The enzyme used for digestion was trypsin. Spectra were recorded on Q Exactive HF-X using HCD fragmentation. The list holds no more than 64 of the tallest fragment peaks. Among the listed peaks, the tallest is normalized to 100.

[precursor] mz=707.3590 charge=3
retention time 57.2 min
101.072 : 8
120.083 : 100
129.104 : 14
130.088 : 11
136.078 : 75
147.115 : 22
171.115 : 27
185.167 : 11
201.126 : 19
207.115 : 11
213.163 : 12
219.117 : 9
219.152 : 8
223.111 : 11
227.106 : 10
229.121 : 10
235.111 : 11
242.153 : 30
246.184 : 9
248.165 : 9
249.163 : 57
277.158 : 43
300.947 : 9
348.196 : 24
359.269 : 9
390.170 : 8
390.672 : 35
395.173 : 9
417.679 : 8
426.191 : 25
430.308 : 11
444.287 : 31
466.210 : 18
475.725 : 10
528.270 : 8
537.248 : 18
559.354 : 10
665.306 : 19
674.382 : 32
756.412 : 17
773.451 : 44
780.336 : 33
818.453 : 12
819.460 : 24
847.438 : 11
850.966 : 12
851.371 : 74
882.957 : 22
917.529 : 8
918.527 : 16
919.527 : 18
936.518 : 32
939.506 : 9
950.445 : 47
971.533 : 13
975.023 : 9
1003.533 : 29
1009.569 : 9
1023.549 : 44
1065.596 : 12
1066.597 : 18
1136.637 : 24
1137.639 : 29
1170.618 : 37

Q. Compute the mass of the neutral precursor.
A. The m/z less the proton mass (1.00728), all multiplied by 3, is 2119.055 Da.

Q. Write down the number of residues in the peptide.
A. Peptide length = 20 residues.

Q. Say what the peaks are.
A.
147.12 → y1
246.18 → y2
359.27 → y3
430.31 → y4
559.35 → y5
674.38 → y6
773.45 → y7
936.52 → y8
1023.55 → y9
1170.62 → y10
395.17 → b4
466.21 → b5
537.25 → b6
665.31 → b7
780.34 → b8
390.67 → b8²⁺
851.37 → b9
426.19 → b9²⁺
950.45 → b10
475.73 → b10²⁺
129.10 → y1-H2O
130.09 → y1-NH3
417.68 → b9-NH3²⁺
171.12 → int. AV
185.17 → int. LV-CO
207.12 → int. FS-CO
213.16 → int. LV
235.11 → int. FS
101.07 → immonium Q
120.08 → immonium F
136.08 → immonium Y

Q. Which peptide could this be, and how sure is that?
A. ADHAAAQDAVFSYVDEALVK - 99%
Another precursor seems to contribute: YLAFVC[Carbamidomethyl]LTPVTK [z=2] - y2 248.17, b2 277.16, b3 348.20, y4 444.29, y7 818.45, y8 917.53